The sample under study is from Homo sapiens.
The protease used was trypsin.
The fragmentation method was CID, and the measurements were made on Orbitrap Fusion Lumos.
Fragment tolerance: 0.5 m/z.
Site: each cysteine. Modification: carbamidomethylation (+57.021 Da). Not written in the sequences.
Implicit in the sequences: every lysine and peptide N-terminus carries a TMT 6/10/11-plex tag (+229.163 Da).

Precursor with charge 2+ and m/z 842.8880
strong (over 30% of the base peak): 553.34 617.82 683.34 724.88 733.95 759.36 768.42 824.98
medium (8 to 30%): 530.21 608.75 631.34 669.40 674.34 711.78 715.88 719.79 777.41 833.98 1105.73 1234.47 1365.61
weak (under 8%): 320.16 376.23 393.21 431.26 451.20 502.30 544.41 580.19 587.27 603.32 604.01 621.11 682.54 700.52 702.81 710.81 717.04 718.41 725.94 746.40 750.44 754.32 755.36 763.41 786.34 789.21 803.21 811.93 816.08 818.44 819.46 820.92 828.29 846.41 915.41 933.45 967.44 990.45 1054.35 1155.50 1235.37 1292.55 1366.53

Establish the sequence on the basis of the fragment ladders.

Precursor neutral mass is 1683.761 Da (m/z 842.8880, charge state 2+).

The y ions, taken from the C-terminus, build up from water plus a proton (19.018):
y? 320.16: +301.14 = possibly D + W (order not shown)
y? 451.20: +131.04 = M
y? 580.19: +128.99 = E
y? 967.44: +387.25 = an unassigned stretch
y? 1054.35: +86.91 = S
y? 1155.50: +101.15 = T
y? 1292.55: +137.05 = H
The whole peptide (MH+) lies 392.22 above the last y ion, matching Y with the terminal +229.16

b-ion series, N-terminus onward, starting at 1.007 (a proton):
b1 393.21: +392.20 = Y with the terminal +229.16
b2 530.21: +137.00 = H
b3 631.34: +101.13 = T
b4 718.41: +87.07 = S
b5 846.41: +128.00 = Q
b6 933.45: +87.04 = S
b7 990.45: +57.00 = G
b9 1234.47: +244.02 = possibly D + E, or F + P, or L/I + M, or M(+15.99) + P (order not shown)
b10 1365.61: +131.14 = M
Remainder from the last b ion to MH+ minus water: 301.15 = possibly D + W (order not shown)

Across the two ladders, b 990.45 to the complement of y 580.19: 115.14 = D

So far the sequence reads YHTSQSGDEM<301.14>, with masses in place of the unread parts.

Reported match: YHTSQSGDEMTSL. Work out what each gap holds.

The gap of 301.14 is TSL, calculated 301.164.
The whole peptide comes to 1683.761 Da, against 1683.761 measured.

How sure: high
Annotation: 320.16 (y3); 451.20 (y4); 580.19 (y5); 967.44 (y9); 1054.35 (y10); 1155.50 (y11); 1292.55 (y12); 393.21 (b1); 530.21 (b2); 631.34 (b3); 718.41 (b4); 846.41 (b5); 933.45 (b6); 990.45 (b7); 553.34 (b8++); 1234.47 (b9); 617.82 (b9++); 1365.61 (b10); 683.34 (b10++); 733.95 (b11++); 777.41 (b12++); 915.41 (b6-H2O); 608.75 (b9-H2O++); 674.34 (b10-H2O++); 502.30 (a2); 603.32 (a3); 818.44 (a5); 833.98 (p-H2O++); 1235.37 (b9 isotope); 1366.53 (b10 isotope)